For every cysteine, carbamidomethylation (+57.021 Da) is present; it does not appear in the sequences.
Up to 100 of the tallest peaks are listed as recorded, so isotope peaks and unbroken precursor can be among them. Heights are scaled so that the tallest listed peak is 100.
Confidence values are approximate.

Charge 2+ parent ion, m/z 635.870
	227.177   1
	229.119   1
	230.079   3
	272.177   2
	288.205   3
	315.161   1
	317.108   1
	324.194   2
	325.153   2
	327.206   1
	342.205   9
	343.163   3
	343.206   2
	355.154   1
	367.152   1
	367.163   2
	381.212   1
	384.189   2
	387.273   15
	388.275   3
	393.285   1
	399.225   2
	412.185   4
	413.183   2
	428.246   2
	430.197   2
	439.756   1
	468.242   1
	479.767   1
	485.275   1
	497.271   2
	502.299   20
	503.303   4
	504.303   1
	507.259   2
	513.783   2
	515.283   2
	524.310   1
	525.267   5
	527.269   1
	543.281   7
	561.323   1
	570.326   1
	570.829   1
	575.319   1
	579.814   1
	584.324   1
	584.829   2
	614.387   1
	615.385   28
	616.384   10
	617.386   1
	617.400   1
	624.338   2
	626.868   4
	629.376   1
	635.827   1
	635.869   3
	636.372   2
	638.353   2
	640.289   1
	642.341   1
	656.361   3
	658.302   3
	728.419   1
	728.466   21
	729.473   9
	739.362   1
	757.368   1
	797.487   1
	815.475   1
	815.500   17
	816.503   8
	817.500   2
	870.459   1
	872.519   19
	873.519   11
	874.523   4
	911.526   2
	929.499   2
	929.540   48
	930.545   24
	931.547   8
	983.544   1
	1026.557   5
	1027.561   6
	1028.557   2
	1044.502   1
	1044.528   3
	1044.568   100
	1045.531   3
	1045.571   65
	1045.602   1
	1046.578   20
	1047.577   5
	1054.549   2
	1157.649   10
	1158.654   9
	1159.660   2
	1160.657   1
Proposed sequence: LLDGGSLLDVIR
Certainty: 99%
Modified residues: none
Formula: C56H99N15O18
Theoretical neutral mass: 1269.7293 Da
Share of listed intensity explained: 89%
Bonds covered: 10 of 11
Measured neutral mass: 1269.725 Da
Residues whose order the peaks leave open: I11-R12
Annotation: b2 (227.177), int(LD) (229.119), int(DGG) (230.079), y2 (288.205), int(DGGS) (317.108), b3-H2O (324.194), b3 (342.205), int(LDGG) (343.163), b3 isotope (343.206), b4-H2O (381.212), y3 (387.273), y3 isotope (388.275), b4 (399.225), y8-NH3++ (428.246), y4-NH3 (485.275), y4 (502.299), y4 isotope (503.303), y4 2nd isotope (504.303), y10-H2O++ (513.783), a6 (515.283), b6-H2O (525.267), b6 (543.281), y11-H2O++ (570.326), y11-H2O++ isotope (570.829), y5 (615.385), y5 isotope (616.384), y5 2nd isotope (617.386), p-H2O++ (626.868), p++ (635.869), p++ isotope (636.372), b7-H2O (638.353), b7 (656.361), y6 (728.466), y6 isotope (729.473), y7-H2O (797.487), y7 (815.500), y7 isotope (816.503), y7 2nd isotope (817.500), y8 (872.519), y8 isotope (873.519), y8 2nd isotope (874.523), y9-H2O (911.526), y9 (929.540), y9 isotope (930.545), y9 2nd isotope (931.547), b10 (983.544), y10-H2O (1026.557), y10-NH3 (1027.561), y10-NH3 isotope (1028.557), y10 (1044.568), y10 isotope (1045.571), y10 2nd isotope (1046.578), y10 3rd isotope (1047.577), y11 (1157.649), y11 isotope (1158.654), y11 2nd isotope (1159.660), y11 3rd isotope (1160.657)

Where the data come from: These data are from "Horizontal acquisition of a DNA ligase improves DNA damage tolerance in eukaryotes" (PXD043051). The sample was sourced from Adineta vaga. Recorded for this sample: material: whole animal soluble protein extract. Cleaved with trypsin. The mass spectrometer was timsTOF Pro.